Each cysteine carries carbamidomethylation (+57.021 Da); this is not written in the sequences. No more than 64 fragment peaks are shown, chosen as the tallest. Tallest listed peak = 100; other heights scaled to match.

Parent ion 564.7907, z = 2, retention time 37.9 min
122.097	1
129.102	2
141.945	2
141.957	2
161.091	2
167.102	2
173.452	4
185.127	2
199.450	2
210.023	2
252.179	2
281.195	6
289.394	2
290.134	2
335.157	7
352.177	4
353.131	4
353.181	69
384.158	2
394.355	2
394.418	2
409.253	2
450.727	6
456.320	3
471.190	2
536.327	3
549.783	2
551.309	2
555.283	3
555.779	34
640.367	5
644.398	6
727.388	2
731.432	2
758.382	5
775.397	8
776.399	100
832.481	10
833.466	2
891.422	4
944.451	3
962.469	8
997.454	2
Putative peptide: no reliable match
Neutral mass: 1127.567 Da

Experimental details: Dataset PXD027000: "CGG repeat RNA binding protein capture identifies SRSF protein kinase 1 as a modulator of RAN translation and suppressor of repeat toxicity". The biological source of the sample is Homo sapiens. Sample details: strain: HEK293T; material: cells; extract: FLAG pull-down of PP7-tagged RNA. Digestion of the proteins employed trypsin. Run on Orbitrap Fusion, fragmented with HCD.